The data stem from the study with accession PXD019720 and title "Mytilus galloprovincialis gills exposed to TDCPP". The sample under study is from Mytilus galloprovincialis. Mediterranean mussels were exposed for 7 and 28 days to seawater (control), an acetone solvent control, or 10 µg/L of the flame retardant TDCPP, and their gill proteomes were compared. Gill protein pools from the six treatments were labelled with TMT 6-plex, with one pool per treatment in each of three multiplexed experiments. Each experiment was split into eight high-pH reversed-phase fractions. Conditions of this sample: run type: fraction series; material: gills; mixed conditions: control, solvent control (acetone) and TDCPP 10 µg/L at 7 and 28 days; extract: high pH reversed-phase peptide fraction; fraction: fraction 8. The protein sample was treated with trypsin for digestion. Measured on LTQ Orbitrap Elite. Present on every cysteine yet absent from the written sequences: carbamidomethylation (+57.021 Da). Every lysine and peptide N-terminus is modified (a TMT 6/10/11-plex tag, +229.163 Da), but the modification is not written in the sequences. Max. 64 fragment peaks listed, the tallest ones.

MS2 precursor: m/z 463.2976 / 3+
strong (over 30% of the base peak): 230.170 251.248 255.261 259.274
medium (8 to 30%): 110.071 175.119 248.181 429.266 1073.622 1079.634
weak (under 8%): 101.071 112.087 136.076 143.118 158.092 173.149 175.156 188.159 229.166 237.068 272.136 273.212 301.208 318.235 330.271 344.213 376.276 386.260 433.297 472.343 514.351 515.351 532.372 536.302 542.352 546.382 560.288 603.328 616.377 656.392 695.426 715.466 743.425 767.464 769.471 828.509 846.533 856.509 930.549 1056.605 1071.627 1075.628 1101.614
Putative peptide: AQINSLRK (90%)
PTMs: only the fixed ones
Formula: C55[13C]8H112N16[15N]2O16
Theoretical neutral mass: 1386.8713 Da
Precursor error: -0.2 ppm
Intensity explained: 22%
Cleavages seen: 7 of 7
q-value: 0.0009
Source protein: Uncharacterized protein (MGAL_10B022681, A0A8B6BPQ5)
Protein positions: 78-85
Taxon: Mytilus galloprovincialis
Neutral mass: 1386.871 Da
What each peak is: 230.170 (tag ion); 429.266 (b2); 515.351 (y2-NH3); 542.352 (b3); 376.276 (y1); 743.425 (b5); 656.392 (b4); 301.208 (b1); 828.509 (a6); 101.071 (imm(Q)); 856.509 (b6); 846.533 (y5); 273.212 (a1); 112.087 (imm(R-NH3)); 514.351 (a3); 715.466 (y4-NH3); 532.372 (y2)